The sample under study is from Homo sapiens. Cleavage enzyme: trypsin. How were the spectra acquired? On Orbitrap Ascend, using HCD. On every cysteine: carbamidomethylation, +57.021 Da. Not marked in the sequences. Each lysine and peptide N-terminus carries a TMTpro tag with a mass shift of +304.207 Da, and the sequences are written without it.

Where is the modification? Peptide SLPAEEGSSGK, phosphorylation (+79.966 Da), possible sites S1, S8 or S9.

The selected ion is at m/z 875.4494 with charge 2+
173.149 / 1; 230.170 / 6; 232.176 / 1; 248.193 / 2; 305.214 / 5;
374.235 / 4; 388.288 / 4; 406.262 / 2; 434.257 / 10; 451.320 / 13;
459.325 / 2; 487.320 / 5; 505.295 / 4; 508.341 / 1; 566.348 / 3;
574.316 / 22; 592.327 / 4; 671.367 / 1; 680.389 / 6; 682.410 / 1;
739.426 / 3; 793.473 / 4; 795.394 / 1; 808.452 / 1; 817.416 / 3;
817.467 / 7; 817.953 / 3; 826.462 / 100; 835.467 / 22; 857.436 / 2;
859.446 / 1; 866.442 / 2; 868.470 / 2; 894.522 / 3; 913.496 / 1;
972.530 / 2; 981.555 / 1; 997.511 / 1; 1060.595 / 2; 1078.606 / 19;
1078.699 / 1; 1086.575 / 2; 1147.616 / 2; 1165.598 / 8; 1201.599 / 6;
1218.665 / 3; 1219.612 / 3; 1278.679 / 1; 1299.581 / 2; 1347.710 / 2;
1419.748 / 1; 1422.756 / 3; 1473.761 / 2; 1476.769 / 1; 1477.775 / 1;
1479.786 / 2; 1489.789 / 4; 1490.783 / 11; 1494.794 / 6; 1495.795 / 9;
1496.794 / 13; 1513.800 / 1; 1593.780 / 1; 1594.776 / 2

Evidence: y5 at 739.426, y6 at 868.470 and y9 at 1165.598. Fits S1. Does not fit S8. With the modification on S1 there is a fit to y5 at 739.426, y6 at 868.470 and y9 at 1165.598; with it on S9 there is not. S1 is the modified position, so the peptide reads S(+79.97)LPAEEGSSGK.

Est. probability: 99%
Annotation: 305.21 is intact tag | 451.32 is y1 | 487.32 is b2-H3PO4 | 508.34 is y2 | 682.41 is y4 | 739.43 is y5 | 826.46 is precursor-H3PO4(2+) | 866.44 is precursor-H2O(2+) | 868.47 is y6 | 913.50 is b6-H3PO4 | 997.51 is y7 | 1165.60 is y9 | 1201.60 is b10-H3PO4 | 1278.68 is y10 | 1299.58 is b10
Probably mixed in: EAS(+79.97)PSTLNDK [z=2] - 505.30 is b2 | 566.35 is y2 | 680.39 is y3 | 793.47 is y4 | 894.52 is y5 | 981.56 is y6 | 1078.61 is y7